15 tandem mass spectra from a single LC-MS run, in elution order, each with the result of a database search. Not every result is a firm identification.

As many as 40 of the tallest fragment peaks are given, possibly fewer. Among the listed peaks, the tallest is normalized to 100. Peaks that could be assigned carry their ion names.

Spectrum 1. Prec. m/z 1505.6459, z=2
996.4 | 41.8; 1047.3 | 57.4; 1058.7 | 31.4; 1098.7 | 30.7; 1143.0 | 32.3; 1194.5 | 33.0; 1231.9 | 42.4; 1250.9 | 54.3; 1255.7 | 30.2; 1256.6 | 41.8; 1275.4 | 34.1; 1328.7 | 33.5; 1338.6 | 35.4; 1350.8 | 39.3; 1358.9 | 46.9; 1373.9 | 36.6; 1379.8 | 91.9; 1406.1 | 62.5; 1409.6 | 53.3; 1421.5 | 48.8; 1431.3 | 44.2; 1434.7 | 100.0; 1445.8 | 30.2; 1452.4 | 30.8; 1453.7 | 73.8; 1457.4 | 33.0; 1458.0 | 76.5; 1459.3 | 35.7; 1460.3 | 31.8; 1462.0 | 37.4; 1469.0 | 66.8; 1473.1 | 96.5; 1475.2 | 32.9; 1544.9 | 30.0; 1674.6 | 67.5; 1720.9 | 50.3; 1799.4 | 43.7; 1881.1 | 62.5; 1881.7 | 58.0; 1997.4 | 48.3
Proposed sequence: none found
Neutral mass: 3009.277 Da

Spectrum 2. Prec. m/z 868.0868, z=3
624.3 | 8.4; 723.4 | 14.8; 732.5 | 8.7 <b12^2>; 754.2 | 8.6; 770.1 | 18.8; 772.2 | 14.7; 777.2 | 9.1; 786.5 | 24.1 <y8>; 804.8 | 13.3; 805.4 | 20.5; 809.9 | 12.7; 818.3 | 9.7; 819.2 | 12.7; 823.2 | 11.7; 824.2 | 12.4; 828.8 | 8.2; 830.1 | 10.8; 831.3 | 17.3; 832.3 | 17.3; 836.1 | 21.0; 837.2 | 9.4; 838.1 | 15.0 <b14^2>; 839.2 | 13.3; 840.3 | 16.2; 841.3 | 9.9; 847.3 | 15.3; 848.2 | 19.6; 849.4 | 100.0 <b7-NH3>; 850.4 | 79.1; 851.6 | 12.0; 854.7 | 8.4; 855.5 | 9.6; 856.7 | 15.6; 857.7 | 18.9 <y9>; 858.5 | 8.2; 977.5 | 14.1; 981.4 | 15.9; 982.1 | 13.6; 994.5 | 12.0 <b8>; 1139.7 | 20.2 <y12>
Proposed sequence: QKQQQPQQPEQDPNAAPDTAPSAK (prob. 0.90)
Elemental formula: C108H172N34O41
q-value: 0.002
From protein: Midasin (CHLRE_03g161800v5, A0A2K3DWG3)
Neutral mass: 2601.239 Da
Residues the ladder does not order: Q1-Q8, P9-D12, P13-N14, P17-K24

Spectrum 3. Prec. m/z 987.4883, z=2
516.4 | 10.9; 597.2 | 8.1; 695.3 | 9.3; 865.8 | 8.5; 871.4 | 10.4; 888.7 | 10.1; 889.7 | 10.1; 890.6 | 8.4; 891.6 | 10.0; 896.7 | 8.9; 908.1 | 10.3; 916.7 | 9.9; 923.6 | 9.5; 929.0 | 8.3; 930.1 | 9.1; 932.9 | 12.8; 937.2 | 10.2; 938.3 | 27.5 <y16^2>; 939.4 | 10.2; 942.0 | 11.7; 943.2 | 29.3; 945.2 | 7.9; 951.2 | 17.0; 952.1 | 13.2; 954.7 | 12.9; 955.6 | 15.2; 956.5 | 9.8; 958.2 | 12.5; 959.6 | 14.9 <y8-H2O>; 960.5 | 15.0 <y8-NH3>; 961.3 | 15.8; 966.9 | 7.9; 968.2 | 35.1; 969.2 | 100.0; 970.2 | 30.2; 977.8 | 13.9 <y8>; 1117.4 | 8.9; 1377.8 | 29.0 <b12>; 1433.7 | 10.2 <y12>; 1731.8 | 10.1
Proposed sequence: VAEQLAEQQDHQPQQPK (prob. 0.60) / none of these (prob. 0.40)
Neutral mass: 1972.962 Da

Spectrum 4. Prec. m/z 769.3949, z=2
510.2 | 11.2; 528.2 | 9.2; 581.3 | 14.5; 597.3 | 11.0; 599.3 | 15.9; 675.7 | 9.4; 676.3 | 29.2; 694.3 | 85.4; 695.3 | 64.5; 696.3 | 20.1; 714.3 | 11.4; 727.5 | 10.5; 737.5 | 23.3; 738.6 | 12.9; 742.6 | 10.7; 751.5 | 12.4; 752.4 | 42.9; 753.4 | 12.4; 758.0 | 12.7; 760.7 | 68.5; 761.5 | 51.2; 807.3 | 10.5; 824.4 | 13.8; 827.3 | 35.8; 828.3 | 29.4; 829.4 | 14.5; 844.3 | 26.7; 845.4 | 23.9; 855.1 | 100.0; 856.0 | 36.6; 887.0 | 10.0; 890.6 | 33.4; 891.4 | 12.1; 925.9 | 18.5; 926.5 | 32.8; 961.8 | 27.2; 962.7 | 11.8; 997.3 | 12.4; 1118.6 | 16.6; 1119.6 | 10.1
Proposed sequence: unidentified
Neutral mass: 1536.775 Da

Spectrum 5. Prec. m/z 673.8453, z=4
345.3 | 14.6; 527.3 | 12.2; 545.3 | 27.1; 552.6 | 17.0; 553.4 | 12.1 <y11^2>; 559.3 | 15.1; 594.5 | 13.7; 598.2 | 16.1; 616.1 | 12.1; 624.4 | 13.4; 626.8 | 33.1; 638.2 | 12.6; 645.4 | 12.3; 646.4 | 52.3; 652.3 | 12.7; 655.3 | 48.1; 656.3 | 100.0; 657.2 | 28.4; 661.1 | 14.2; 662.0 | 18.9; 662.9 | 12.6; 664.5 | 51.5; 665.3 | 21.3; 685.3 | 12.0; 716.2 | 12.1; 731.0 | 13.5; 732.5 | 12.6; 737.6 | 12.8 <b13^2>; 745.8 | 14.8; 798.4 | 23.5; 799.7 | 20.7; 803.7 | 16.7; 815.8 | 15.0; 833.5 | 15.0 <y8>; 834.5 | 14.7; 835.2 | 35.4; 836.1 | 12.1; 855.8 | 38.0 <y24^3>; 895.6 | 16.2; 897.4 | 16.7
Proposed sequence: KGVYVTSTEEHELNGSKGTANLVMK (prob. 0.80) / none of these (prob. 0.20)
Neutral mass: 2691.352 Da

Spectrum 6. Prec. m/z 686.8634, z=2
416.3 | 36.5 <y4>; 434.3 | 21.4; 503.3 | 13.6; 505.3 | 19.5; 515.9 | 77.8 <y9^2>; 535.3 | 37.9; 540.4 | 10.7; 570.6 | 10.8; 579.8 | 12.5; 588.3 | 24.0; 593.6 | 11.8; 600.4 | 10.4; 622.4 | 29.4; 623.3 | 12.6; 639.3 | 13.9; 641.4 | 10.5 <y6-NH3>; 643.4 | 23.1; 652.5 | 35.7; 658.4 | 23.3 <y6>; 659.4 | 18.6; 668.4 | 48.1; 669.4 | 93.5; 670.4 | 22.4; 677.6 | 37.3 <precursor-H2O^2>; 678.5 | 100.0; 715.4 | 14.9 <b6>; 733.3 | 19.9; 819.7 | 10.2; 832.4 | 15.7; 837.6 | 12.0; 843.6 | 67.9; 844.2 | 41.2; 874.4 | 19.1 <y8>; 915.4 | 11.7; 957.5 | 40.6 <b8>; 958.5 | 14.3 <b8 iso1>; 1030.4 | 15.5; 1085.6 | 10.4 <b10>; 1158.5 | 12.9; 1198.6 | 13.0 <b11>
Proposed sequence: NLDRSELEAGLR (prob. 0.90)
Elemental formula: C56H97N19O21
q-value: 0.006
Neutral mass: 1371.712 Da
Residues the ladder does not order: N1-D3, S5-E6, L7-E8, A9-G10

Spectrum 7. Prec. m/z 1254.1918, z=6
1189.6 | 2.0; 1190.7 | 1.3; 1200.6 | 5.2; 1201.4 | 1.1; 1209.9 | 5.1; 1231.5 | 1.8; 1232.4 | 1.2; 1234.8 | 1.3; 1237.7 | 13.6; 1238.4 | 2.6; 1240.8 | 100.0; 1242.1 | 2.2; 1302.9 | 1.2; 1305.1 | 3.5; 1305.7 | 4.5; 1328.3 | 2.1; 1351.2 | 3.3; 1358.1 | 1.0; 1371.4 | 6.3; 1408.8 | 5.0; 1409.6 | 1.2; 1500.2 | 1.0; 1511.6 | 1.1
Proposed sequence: not identified
Neutral mass: 7519.107 Da

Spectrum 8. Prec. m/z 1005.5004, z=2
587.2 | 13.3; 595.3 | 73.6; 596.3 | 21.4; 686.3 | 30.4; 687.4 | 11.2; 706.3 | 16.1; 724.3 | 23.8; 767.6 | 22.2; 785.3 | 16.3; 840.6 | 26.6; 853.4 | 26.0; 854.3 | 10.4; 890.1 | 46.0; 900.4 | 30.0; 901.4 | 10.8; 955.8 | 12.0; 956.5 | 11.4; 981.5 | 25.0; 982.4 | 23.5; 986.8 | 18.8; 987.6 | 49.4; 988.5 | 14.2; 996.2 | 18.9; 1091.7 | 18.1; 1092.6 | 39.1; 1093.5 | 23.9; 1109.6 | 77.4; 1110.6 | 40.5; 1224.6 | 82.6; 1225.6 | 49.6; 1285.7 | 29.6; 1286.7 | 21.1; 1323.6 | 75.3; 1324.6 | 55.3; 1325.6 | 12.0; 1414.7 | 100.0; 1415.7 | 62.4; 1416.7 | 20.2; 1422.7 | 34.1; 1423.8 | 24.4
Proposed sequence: no confident match
Neutral mass: 2008.986 Da

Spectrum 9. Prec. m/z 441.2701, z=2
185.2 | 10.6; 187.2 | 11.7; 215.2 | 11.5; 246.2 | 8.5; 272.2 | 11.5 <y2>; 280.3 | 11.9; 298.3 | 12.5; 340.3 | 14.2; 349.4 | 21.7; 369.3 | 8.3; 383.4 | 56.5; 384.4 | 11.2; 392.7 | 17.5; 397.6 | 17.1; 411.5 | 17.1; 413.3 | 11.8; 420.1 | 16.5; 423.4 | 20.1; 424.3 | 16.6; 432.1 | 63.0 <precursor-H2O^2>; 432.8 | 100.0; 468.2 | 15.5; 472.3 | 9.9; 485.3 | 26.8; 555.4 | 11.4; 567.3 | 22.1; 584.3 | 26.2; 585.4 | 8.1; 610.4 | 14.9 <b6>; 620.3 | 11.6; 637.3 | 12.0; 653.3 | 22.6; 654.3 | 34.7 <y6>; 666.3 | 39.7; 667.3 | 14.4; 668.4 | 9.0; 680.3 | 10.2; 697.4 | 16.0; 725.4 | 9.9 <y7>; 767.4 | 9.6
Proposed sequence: RAPTLAPR (prob. 0.50) / none of these (prob. 0.50)
Neutral mass: 880.526 Da

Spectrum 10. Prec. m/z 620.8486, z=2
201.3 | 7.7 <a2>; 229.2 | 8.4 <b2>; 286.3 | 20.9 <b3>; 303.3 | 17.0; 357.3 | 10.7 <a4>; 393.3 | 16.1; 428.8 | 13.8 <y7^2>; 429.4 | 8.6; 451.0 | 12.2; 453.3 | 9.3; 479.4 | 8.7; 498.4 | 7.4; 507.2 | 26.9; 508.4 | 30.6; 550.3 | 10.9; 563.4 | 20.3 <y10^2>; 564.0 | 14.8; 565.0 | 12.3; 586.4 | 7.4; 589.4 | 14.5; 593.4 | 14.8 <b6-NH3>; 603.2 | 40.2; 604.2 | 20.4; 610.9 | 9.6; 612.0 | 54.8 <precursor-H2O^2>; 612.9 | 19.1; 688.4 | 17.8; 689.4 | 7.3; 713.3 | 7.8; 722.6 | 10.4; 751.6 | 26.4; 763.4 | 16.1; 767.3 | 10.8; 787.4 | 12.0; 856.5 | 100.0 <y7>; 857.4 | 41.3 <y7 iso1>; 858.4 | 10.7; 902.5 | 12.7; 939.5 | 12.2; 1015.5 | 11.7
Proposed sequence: DLGVPKDIVER (prob. 0.55) / none of these (prob. 0.45)
Neutral mass: 1239.683 Da

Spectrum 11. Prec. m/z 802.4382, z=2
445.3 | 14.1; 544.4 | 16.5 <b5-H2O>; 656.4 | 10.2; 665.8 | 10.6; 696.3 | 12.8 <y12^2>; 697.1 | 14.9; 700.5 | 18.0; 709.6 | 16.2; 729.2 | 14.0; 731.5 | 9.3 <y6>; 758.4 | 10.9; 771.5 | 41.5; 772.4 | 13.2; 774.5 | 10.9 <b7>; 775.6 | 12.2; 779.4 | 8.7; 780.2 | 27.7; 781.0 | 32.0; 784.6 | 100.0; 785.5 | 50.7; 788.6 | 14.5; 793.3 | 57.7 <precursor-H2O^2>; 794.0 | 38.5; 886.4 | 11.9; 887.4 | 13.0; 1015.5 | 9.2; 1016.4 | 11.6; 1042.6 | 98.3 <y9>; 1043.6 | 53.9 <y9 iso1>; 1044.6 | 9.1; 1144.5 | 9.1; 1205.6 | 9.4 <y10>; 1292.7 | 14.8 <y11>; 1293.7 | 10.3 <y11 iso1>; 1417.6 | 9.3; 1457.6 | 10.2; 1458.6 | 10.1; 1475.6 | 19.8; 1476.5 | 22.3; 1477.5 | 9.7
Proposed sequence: VIVSYPDVLEQVSR (prob. 0.90)
Elemental formula: C72H118N18O23
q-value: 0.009
From protein: Uridine 5'-monophosphate synthase (CHLRE_01g048950v5, A0A2K3E7W9)
Neutral mass: 1602.862 Da
Residues the ladder does not order: V1-I2, P6-D7, L9-R14

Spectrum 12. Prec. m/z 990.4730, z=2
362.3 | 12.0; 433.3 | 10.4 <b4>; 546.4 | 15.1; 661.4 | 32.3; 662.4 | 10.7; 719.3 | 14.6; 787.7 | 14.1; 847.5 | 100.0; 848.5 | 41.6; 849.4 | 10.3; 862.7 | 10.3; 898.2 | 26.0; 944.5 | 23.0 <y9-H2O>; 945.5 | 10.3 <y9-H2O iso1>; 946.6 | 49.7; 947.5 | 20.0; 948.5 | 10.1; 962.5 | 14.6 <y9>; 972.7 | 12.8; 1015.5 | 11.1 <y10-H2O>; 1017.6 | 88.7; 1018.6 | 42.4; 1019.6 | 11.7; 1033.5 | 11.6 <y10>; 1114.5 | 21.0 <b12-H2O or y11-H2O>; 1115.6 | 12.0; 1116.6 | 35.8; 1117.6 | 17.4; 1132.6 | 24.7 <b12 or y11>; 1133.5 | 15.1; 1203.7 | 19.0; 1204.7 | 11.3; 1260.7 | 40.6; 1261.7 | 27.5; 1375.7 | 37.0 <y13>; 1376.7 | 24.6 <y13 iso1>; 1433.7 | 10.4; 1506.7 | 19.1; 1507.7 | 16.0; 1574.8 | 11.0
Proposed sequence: TAMEGDRSVAGGLM[Oxidation]RADAR (prob. 0.90) / LAAGC[Carbamidomethyl]MDGSVAVWDLASQK selected as M+1 (prob. 0.05)
Elemental formula: C77H134N28O29S2
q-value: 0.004
From protein: EF-hand domain-containing protein (CHLRE_14g618000v5, A0A2K3CXQ9)
Neutral mass: 1978.931 Da
Residues the ladder does not order: T1-E4, G5-D6, R7-V9, G11-R19

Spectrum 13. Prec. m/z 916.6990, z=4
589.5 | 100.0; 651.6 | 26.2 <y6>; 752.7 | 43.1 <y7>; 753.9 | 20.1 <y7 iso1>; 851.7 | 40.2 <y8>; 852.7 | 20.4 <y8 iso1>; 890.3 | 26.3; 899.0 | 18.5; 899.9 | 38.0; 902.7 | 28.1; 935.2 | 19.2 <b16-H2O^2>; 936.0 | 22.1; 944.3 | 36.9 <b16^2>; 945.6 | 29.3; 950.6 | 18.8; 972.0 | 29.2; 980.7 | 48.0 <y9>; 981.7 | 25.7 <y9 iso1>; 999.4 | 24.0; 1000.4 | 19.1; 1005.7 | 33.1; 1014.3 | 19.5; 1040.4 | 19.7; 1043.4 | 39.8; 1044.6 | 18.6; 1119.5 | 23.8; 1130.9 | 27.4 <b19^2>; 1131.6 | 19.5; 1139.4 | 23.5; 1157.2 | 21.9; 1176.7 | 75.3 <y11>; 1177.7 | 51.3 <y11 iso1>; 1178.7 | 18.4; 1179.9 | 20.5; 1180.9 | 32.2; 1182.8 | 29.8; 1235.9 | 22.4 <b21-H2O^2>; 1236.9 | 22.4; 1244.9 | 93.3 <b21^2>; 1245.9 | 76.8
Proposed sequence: VVLNTVVTMFSEYC[Carbamidomethyl]SRPFEVEPVEVTDAFGNK (prob. 0.90)
Elemental formula: C164H251N39O52S2
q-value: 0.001
From protein: phenylalanine--tRNA ligase (CHLRE_13g603900v5, A0A2K3D1B0)
Neutral mass: 3662.767 Da
Residues the ladder does not order: V1-R16, P17-E19, V20-E21, P22-V23, D27-K32

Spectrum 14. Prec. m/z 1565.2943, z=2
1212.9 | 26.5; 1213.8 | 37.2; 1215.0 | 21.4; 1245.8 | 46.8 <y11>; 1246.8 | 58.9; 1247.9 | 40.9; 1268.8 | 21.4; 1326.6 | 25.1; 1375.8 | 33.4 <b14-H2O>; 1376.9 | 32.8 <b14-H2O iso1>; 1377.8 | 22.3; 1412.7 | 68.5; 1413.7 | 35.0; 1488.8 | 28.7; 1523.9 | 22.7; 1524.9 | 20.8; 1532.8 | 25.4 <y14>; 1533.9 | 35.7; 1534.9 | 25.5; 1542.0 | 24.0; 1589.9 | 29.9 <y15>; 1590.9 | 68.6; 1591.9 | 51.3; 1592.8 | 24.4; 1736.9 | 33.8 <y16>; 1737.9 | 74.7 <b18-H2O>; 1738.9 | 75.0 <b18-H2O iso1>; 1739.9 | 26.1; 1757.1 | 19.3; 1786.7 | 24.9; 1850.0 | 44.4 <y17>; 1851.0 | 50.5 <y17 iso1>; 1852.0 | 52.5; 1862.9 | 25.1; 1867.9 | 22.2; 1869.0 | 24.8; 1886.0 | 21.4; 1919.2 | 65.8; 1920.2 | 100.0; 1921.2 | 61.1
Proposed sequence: SGATMTAVGDLLYLFGGTEPVSNVIFNDIK (prob. 0.60) / none of these (prob. 0.40)
Neutral mass: 3128.574 Da

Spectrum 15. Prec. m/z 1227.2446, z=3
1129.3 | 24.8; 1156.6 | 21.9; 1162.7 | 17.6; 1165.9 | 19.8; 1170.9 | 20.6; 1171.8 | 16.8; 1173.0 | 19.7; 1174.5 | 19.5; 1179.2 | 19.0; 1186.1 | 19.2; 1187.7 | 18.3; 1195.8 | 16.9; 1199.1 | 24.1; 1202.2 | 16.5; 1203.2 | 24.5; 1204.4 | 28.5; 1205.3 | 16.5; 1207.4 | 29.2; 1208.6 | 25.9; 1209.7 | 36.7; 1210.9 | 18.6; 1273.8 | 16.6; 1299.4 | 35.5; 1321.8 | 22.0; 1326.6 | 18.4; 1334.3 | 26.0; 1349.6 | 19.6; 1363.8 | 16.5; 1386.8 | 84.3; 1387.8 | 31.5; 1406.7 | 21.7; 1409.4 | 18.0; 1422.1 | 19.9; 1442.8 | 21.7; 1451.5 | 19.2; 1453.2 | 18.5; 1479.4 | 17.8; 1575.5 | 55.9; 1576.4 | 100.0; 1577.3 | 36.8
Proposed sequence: unassigned
Neutral mass: 3678.712 Da

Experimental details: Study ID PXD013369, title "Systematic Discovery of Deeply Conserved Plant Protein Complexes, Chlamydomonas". Sample from Chlamydomonas reinhardtii. Sample details: run type: fraction series; material: whole cells; fraction: 50. The peptides result from digestion with trypsin. Precursor fragmentation: CID. Fragment tolerance: 0.5 m/z.